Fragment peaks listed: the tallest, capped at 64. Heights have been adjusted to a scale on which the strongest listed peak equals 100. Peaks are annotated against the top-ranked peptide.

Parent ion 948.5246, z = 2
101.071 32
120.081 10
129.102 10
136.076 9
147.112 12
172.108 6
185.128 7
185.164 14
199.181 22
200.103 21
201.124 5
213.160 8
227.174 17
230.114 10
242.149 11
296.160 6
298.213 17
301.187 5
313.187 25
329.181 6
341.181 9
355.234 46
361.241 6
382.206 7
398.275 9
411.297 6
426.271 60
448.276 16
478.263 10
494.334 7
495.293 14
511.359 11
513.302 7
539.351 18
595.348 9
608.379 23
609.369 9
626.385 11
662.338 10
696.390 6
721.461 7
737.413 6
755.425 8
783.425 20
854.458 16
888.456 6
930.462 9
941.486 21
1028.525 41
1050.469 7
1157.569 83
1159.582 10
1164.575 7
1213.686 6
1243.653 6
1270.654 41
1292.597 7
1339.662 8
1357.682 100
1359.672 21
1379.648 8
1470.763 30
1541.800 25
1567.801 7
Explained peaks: 147.112 -> y(1) | 361.241 -> y(3) | 448.276 -> y(4) | 595.348 -> y(5) | 696.390 -> y(6) | 783.425 -> y(7) | 854.458 -> y(8) | 941.486 -> y(9) | 1028.525 -> y(10) | 1157.569 -> y(11) | 1270.654 -> y(12) | 1357.682 -> y(13) | 1470.763 -> y(14) | 1541.800 -> y(15) | 227.174 -> b(2) | 355.234 -> b(3) | 426.271 -> b(4) | 539.351 -> b(5) | 626.385 -> b(6) | 129.102 -> y(1)-H2O | 1339.662 -> y(13)-H2O | 608.379 -> b(6)-H2O | 609.369 -> b(6)-NH3 | 721.461 -> b(7)-H2O | 199.181 -> a(2) | 398.275 -> a(4) | 511.359 -> a(5) | 172.108 -> int(QA-CO) | 185.128 -> int(AL) | 200.103 -> int(QA) | 201.124 -> int(LS) | 242.149 -> int(LQ) | 313.187 -> int(LQA) | 101.071 -> immonium Q | 120.081 -> immonium F
Candidate peptides:
1. LLQALSIESSASTFSTLK	0.99
Chemical formula: C84H142N20O29
Precursor error: +5.0 ppm
Explained intensity: 76%
Organism: Rhizobium johnstonii

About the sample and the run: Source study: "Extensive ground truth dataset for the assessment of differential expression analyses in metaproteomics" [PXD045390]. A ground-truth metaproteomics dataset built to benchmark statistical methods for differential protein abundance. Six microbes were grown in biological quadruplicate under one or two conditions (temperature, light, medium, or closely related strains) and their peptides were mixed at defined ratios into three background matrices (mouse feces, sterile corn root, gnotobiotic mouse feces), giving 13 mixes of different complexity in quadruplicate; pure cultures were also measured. The digestion used trypsin. Mass spectrometer Orbitrap Exploris 480, fragmentation HCD.